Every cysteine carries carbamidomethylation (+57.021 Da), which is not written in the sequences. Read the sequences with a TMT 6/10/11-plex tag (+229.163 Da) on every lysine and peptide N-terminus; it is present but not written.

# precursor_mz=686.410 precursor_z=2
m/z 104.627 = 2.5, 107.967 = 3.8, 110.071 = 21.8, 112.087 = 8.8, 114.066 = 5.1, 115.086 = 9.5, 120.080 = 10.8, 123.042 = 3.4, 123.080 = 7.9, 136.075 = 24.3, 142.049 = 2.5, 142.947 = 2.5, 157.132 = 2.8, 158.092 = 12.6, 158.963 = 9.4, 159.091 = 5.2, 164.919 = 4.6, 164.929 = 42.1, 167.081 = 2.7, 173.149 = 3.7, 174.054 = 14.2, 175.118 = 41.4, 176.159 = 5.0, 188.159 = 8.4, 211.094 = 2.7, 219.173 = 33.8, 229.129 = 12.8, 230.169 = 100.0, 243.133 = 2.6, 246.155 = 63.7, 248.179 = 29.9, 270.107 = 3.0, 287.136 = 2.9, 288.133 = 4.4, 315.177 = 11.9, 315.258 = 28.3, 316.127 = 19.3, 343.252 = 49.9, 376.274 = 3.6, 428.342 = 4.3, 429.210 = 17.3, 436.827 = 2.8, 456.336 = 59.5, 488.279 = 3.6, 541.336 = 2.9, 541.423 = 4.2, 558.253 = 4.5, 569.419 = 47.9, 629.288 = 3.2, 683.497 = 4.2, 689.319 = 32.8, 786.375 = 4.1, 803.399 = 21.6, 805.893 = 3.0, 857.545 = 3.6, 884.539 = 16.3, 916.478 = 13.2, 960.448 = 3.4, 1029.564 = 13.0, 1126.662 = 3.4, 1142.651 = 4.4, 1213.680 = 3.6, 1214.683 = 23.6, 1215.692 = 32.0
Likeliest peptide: LLLPW[+31.9898]LEAR
P(correct): 0.90
Modifications: dioxidation on W5; Formula: C62[13C]4H107N14[15N]O16; Backbone bonds with an ion: 6 of 8; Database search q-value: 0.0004; Measured neutral mass: 1370.805 Da; Order not fixed by the main ion series: P4-W5, L6-E7
Fragment assignments: 112.087 imm R-NH3 | 158.092 y_1-NH3 | 159.091 imm W | 175.118 y_1 | 229.129 y_2-NH3 | 230.169 whole tag | 243.133 int(LE) | 246.155 y_2 | 288.133 int(PW[+31.9898]-CO) | 315.258 a_1 | 316.127 int(PW[+31.9898]) | 343.252 b_1 | 428.342 a_2 | 429.210 int(LPW[+31.9898]) | 456.336 b_2 | 488.279 y_4 | 541.423 a_3 | 558.253 int(PW[+31.9898]LE) | 569.419 b_3 | 629.288 int(PW[+31.9898]LEA) | 689.319 y_5-NH3 | 786.375 y_6-NH3 | 803.399 y_6 | 884.539 b_5 | 916.478 y_7 | 1029.564 y_8 | 1126.662 b_7

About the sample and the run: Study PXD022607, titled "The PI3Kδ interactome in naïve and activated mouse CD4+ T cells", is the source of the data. Material from Mus musculus was analysed. The sample: material: CD4+ T cell blasts; extract: streptavidin affinity purification; mixed: p110δ-AviTag vs control pull-down, unstimulated vs TCR-stimulated. The protease used was trypsin. Precursors were fragmented using HCD; instrument: Q Exactive Plus.